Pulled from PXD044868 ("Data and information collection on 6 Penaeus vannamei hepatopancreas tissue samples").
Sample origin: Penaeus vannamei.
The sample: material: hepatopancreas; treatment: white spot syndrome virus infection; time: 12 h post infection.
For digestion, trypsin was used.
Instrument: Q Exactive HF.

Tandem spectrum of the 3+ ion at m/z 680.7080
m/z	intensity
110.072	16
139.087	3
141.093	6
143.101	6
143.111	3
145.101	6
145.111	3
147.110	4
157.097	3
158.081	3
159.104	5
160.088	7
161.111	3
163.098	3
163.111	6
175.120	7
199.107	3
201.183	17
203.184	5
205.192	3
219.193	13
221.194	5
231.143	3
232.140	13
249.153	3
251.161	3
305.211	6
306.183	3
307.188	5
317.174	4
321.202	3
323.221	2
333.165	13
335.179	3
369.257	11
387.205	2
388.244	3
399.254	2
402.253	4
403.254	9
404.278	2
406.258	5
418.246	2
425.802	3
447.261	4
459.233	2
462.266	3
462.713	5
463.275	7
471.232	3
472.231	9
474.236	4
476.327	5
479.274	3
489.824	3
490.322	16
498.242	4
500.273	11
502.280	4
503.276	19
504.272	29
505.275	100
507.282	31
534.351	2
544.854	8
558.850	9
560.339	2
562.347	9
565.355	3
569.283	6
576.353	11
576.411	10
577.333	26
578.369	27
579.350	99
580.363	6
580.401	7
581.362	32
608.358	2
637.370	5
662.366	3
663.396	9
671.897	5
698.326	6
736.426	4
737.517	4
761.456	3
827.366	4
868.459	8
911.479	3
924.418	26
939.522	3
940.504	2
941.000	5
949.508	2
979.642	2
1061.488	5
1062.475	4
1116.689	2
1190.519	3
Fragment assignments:
175.120 y(1) +R
232.140 y(2) +G
498.242 y(4) +HE
569.283 y(5) +A
698.326 y(6) +E
827.366 y(7) +E
924.418 y(8) +P
462.713 y(8)²⁺
1061.488 y(9) +H
1190.519 y(10) +E
737.517 b(1) +(+304.21)-K(+304.21)
369.257 b(1)²⁺
425.802 b(2)²⁺ +L
979.642 b(3) +E
490.322 b(3)²⁺
1116.689 b(4) +H
558.850 b(4)²⁺
671.897 b(6)²⁺ +PE
736.426 b(7)²⁺ +E
663.396 b(6)-NH3²⁺
110.072 imm. H
305.211 whole tag
Shortlist:
1. (+304.21)-K(+304.21)LEHPEEAHEGR (0.99)
Modified residues: an iTRAQ 8-plex tag on the N-terminus and an iTRAQ 8-plex tag on K1
Calculated mass: 2039.1010 Da
Precursor mass error: +0.6 ppm
Matched intensity: 19%
Taxon: Penaeus vannamei
Observed mass: 2039.102 Da